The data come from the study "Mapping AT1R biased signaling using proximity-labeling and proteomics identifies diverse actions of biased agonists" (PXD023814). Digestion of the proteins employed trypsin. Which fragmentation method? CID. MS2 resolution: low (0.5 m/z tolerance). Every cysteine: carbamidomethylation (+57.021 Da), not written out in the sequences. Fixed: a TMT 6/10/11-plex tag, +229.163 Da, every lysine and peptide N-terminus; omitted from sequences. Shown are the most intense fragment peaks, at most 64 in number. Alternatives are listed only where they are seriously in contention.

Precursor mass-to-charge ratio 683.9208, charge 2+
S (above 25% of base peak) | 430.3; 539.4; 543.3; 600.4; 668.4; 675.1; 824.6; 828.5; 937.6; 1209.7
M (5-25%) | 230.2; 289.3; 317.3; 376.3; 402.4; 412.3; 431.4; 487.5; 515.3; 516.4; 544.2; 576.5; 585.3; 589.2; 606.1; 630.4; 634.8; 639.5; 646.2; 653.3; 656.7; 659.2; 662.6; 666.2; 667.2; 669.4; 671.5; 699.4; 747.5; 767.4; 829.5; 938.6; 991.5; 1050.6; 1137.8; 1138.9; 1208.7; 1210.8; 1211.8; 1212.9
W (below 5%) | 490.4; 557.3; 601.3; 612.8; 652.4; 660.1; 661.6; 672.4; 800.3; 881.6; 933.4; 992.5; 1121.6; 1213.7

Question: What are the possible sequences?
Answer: SLIGVEYK
Conf.: 99%
Alternatives: n/a

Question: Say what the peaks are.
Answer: 824.6 y5; 675.1 prec-18^2+; 539.4 y2; 430.3 b2; 543.3 b3; 668.4 y3; 828.5 b6; 937.6 y6; 600.4 b4; 376.3 y1; 317.3 b1; 699.4 b5; 1050.6 y7; 991.5 b7; 515.3 a3; 402.4 a2; 767.4 y4; 544.2 b3 iso1; 938.6 y6 iso1; 829.5 b6 iso1; 671.5 a5; 412.3 b2-18; 289.3 a1; 669.4 y3 iso1; 431.4 b2 iso1; 992.5 b7 iso1; 601.3 b4 iso1

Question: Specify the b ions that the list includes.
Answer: b1, b2, b3, b4, b5, b6 and b7.

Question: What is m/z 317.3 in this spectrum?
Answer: m/z 317.3 is assigned as b1, that is, the first residue (S), charge 1+.

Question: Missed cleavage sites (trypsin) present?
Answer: None were missed.

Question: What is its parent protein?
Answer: Bifunctional glutamate/proline--tRNA ligase (EPRS1, P07814), residues 944 to 951.